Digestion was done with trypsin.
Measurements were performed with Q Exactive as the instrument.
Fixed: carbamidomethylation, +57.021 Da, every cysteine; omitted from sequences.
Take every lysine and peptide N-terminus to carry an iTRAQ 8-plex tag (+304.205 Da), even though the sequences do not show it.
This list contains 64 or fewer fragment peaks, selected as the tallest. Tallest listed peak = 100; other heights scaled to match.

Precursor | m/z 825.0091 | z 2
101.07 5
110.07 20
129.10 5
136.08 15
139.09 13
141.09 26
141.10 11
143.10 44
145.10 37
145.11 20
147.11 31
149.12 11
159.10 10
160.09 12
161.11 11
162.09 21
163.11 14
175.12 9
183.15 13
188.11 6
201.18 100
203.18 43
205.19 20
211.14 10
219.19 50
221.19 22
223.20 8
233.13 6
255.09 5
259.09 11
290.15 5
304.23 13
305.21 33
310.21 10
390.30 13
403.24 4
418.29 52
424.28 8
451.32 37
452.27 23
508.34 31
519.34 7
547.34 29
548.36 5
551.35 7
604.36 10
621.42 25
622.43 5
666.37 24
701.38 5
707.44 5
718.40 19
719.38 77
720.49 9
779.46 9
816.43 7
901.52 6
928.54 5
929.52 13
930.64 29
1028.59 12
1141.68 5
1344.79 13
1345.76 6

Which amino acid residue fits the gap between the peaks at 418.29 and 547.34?
Delta = 129.05; match: glutamate (E) (residue mass 129.04).

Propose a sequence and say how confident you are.
LEGN[Deamidated]PIVLGK (confident)

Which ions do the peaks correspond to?
305.21 [cleaved tag] | 310.21 [internal PIV] | 390.30 [a1] | 418.29 [b1] | 451.32 [y1] | 508.34 [y2] | 519.34 [a2] | 547.34 [b2] | 604.36 [b3] | 621.42 [y3] | 701.38 [b4-H2O] | 719.38 [b4] | 720.49 [y4] | 816.43 [b5] | 901.52 [a6] | 929.52 [b6] | 1028.59 [b7] | 1141.68 [b8]

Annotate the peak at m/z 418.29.
Peak at m/z 418.29, assigned b1: the first residue (L), charge 1+.

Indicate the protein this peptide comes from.
Mimecan (OGN, P20774), residues 272 to 281.

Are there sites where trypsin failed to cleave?
No.

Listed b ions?
b1, b2, b3, b4, b5, b6, b7 and b8.